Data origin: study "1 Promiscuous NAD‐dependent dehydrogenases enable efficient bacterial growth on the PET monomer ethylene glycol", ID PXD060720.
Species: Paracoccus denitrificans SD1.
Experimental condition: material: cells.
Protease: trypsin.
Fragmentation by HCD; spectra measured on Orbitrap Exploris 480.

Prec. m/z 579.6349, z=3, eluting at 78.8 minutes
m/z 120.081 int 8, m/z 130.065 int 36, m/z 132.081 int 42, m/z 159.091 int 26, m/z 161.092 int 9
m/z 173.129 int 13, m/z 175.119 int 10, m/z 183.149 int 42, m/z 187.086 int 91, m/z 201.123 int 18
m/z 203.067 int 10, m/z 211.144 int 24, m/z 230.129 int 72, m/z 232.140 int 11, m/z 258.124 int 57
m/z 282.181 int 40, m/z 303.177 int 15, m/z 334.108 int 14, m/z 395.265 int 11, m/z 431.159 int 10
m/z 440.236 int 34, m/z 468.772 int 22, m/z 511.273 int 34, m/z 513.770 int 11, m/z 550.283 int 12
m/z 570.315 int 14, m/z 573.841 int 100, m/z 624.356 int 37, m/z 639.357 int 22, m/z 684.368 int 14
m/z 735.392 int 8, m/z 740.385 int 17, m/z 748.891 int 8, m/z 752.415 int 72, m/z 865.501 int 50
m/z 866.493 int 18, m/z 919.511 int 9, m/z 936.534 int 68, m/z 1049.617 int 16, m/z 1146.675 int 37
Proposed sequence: AWSDMPIAIQLAHAGR
Reliability: very high, 99%
PTMs: none; Calculated monoisotopic mass: 1735.8828 Da; Neutral mass: 1735.883 Da; Order taken from the database: A1-W2, S3-D4
Peaks accounted for: 159.091: W immonium, 175.119: y1, 183.149: int. PI-CO, 203.067: int. SD, 211.144: int. PI, 230.129: a2, 232.140: y2, 258.124: b2, 282.181: int. PIA, 303.177: y3, 334.108: int. SDM, 395.265: int. PIAI, 431.159: int. SDMP, 440.236: y4, 468.772: y9++, 511.273: y5, 573.841: y11++, 624.356: y6, 639.357: y12++, 735.392: y7-NH3, 740.385: y14++, 752.415: y7, 865.501: y8, 919.511: y9-NH3, 936.534: y9, 1049.617: y10, 1146.675: y11